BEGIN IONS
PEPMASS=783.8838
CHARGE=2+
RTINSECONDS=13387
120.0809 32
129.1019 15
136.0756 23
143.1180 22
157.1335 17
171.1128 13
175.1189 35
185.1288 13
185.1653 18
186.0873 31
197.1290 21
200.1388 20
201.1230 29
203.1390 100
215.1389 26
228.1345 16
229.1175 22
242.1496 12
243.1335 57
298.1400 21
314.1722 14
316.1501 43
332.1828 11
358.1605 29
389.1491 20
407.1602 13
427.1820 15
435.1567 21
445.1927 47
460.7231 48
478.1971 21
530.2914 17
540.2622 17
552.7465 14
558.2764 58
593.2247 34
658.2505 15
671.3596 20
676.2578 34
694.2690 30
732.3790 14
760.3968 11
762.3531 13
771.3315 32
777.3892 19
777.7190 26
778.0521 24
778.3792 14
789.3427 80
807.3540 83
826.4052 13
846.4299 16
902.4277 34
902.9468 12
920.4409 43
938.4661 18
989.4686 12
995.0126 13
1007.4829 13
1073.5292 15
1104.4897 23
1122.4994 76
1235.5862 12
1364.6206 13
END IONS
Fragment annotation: y_2-H2O (185.1288) | y_2 (203.1390) | internal LSD-H2O (298.1400) | y_3-H2O (314.1722) | internal LSD (316.1501) | y_3 (332.1828) | internal DLE (358.1605) | b_4-H2O (389.1491) | b_4 (407.1602) | internal TM[+15.9949]AD (435.1567) | internal SDLE (445.1927) | b_5 (478.1971) | b_6 (593.2247) | b_7-H2O (676.2578) | b_7 (694.2690) | b_8-H2O (789.3427) | b_8 (807.3540) | b_9-H2O (902.4277) | b_9 (920.4409) | b_10-H2O (989.4686) | b_10 (1007.4829) | b_11-H2O (1104.4897) | b_11 (1122.4994) | b_12 (1235.5862) | b_13 (1364.6206)
Top hit: SATM[+15.9949]ADTILSDLELA - 99%
Formula: C65H111N15O27S; Matched intensity: 50%; Bonds covered: 10 of 14; Residues whose order the peaks leave open: S1-M4, L14-A15

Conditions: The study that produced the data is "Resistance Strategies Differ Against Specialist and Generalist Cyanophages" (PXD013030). Conditions of this sample: organism: Synechococcus; treatment: cyanophage infection. Protein cleavage by trypsin. MS2 spectra: HCD, acquired on Q Exactive.